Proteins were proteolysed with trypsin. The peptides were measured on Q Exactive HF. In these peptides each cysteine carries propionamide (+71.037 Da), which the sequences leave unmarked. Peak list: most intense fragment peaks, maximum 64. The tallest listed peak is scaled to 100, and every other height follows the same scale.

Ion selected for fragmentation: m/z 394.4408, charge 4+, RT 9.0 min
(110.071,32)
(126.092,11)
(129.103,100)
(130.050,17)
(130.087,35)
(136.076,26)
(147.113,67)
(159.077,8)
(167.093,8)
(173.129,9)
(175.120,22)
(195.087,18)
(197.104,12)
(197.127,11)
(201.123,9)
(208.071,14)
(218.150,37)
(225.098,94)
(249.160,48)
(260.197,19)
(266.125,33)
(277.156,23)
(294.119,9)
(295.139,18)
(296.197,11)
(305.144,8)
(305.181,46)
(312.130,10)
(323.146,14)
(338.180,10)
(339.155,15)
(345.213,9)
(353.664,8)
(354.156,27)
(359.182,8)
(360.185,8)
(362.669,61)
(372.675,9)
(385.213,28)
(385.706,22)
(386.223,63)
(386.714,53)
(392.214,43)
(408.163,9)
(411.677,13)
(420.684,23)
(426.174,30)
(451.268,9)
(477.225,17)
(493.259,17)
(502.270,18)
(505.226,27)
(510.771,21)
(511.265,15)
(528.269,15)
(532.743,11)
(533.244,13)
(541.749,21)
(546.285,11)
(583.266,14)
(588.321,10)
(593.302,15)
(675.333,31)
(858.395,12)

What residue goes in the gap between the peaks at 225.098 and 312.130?
Between the peaks lies a gap of 87.032, matching serine (S), for which the residue mass is 87.032.

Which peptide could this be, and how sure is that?
SHSGGEERLETSSAK
Reliability: 99%

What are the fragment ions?
mz,ion
147.113,y(1) +K
218.150,y(2) +A
305.181,y(3) +S
392.214,y(4) +S
493.259,y(5) +T
510.771,y(9)²⁺
225.098,b(2) +SH
312.130,b(3) +S
426.174,b(5) +GG
420.684,b(8)²⁺ +EER
477.225,b(9)²⁺ +L
541.749,b(10)²⁺ +E
129.103,y(1)-H2O
130.087,y(1)-NH3
201.123,y(2)-NH3
294.119,b(3)-H2O
408.163,b(5)-H2O
411.677,b(8)-H2O²⁺
532.743,b(10)-H2O²⁺
583.266,b(11)-H2O²⁺
197.104,a(2)
110.071,Imm-H
533.244,b(10)-H2O²⁺ iso1

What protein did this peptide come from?
Long-chain specific acyl-CoA dehydrogenase, mitochondrial (ACADL, A0AAA9U0U6), residues 31 to 45.

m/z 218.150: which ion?
m/z 218.150, ion y(2), the last 2 residues (AK), charge 1+.

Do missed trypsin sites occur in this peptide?
Missed sites: 1, after R8.

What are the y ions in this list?
y1, y2, y3, y4, y5 and y9.